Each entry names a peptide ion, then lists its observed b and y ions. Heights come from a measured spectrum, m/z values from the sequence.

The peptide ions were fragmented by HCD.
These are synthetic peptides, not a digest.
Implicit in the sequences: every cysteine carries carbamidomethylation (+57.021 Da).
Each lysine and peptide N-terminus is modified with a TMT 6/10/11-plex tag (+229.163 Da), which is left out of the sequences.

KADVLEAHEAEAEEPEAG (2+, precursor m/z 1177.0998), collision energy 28
373.172 13 y4
502.214 2 y5
587.428 2 b1
726.417 7 b9²⁺
761.935 7 b10²⁺
773.492 5 b3
826.456 17 b11²⁺
831.337 2 y8
861.975 13 b12²⁺
926.496 32 b13²⁺
985.645 2 b5
991.018 100 b14²⁺
1039.544 3 b15²⁺
1104.065 10 b16²⁺
1114.687 4 b6
1139.584 16 b17²⁺
1185.724 5 b7
1239.512 2 y12
1322.783 3 b8

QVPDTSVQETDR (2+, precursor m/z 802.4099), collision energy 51
175.119 58 y1
290.146 5 y2
358.229 100 b1
391.194 9 y3
457.297 30 b2
520.236 3 y4
648.295 2 y5
669.377 11 b4
747.363 1 y6
770.425 3 b5
834.395 1 y7
857.457 3 b6
935.443 4 y8

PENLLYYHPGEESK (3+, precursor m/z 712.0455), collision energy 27
438.237 90 y6²⁺
463.308 10 y2
506.767 20 y7²⁺
592.350 10 y3
630.335 50 b8²⁺
683.393 10 b4
778.414 20 y5
796.477 20 b5
875.467 100 y6
959.540 20 b6
1122.603 30 b7

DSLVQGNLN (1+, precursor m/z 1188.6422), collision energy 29
246.145 1 y2
345.197 26 b1
432.229 26 b2
545.313 74 b3
644.382 100 b4
772.440 72 b5
829.462 25 b6
943.505 64 b7
1056.589 56 b8

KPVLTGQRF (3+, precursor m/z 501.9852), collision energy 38
166.086 18 y1
294.218 87 b1²⁺
322.187 3 y2
342.744 10 b2²⁺
392.278 47 b3²⁺
448.820 49 b4²⁺
450.246 3 y3
459.264 4 y8²⁺
499.344 30 b5²⁺
507.267 14 y4
527.855 31 b6²⁺
587.428 22 b1
591.884 23 b7²⁺
608.315 25 y5
721.399 30 y6
783.549 3 b3
820.468 9 y7
917.520 100 y8

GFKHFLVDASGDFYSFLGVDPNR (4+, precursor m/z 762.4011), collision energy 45
175.119 28 y1
287.192 3 b1
289.162 3 y2
310.197 5 b4³⁺
359.220 4 b5³⁺
386.215 100 y3
396.263 6 b3²⁺
396.915 4 b6³⁺
434.260 2 b2
464.792 38 b4²⁺
468.280 9 b8³⁺
491.959 1 b9³⁺
501.242 4 y4
538.326 38 b5²⁺
594.868 28 b6²⁺
600.310 2 y5
644.403 11 b7²⁺
657.331 21 y6
701.916 33 b8²⁺
737.435 5 b9²⁺
770.416 8 y7
780.951 3 b10²⁺
791.518 4 b3
866.975 25 b12²⁺
917.484 4 y8
928.577 3 b4
1004.516 5 y9

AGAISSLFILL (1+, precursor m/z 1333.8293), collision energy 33
429.266 37 b3
542.350 41 b4
629.382 34 b5
716.414 58 b6
829.498 68 b7
976.567 100 b8
1089.651 74 b9
1202.735 32 b10

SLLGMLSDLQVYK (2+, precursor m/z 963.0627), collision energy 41
317.202 100 b1
376.276 65 y1
430.286 96 b2
539.339 73 y2
543.370 58 b3
600.392 93 b4
638.407 34 y3
731.432 67 b5
766.466 16 y4
844.516 28 b6
879.550 23 y5
931.548 11 b7
994.577 7 y6
1046.575 68 b8
1081.609 13 y7
1159.659 14 b9
1194.693 7 y8
1287.718 16 b10
1325.734 3 y9
1382.755 7 y10
1386.786 3 b11
1495.839 2 y11

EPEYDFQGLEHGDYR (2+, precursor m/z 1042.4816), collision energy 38
175.119 18 y1
338.182 100 y2
359.213 84 b1
453.209 3 y3
456.266 5 b2
510.231 8 y4
585.308 16 b3
647.290 27 y5
748.371 5 b4
776.332 7 y6
863.398 36 b5
873.894 5 b13²⁺
889.416 4 y7
946.438 10 y8
1010.467 4 b6
1074.496 6 y9
1138.525 5 b7
1195.547 7 b8
1221.565 24 y10
1308.631 4 b9
1725.750 9 y14